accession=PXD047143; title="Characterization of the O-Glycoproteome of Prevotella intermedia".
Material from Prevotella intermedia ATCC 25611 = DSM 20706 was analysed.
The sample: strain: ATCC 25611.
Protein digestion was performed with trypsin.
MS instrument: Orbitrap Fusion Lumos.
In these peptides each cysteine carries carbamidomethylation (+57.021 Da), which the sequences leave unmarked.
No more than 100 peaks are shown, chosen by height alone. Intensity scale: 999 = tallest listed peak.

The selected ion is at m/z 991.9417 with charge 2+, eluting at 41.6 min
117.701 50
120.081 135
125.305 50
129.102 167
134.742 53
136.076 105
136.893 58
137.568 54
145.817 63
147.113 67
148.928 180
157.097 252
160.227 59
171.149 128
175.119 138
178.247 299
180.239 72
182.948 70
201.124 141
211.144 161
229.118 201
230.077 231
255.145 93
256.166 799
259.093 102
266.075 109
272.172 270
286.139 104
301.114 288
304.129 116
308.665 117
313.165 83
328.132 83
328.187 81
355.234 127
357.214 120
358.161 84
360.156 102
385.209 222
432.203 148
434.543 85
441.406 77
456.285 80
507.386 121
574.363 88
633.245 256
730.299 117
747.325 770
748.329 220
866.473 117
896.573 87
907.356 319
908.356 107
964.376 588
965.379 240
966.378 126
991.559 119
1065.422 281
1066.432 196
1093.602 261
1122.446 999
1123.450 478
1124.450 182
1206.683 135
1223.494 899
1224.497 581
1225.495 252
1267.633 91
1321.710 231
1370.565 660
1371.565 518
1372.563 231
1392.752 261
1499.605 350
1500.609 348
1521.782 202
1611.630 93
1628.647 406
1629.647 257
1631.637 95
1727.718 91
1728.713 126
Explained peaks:
175.119	y(1)
272.172	y(2)
432.203	y(3)
747.325	y(5)
907.356	y(6)
964.376	y(7)
1065.422	y(8)
1122.446	y(9)
1223.494	y(10)
1370.565	y(11)
1499.605	y(12)
1628.647	y(13)
1727.718	y(14)
157.097	b(2)
256.166	b(3)
355.234	b(4)
255.145	y(2)-17
633.245	y(4)-17
730.299	y(5)-17
1611.630	y(13)-17
129.102	a(2)
201.124	internal VE-28
229.118	internal VE
259.093	internal EE
328.187	internal VVE
358.161	internal VEE
120.081	Imm-F
748.329	y(5)+i
908.356	y(6)+i
965.379	y(7)+i
966.378	y(7)+2i
1066.432	y(8)+i
1123.450	y(9)+i
1124.450	y(9)+2i
1224.497	y(10)+i
1225.495	y(10)+2i
1371.565	y(11)+i
1372.563	y(11)+2i
1500.609	y(12)+i
1629.647	y(13)+i
1728.713	y(14)+i
Suggested sequence: GVVVEEFTGTGCPW(diox)CPR (good)
Formula: C85H127N23O28S2 | Monoisotopic mass: 1981.8662 Da | Mass error: +1.3 ppm | Explained intensity: 71% | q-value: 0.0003 | Observed mass: 1981.869 Da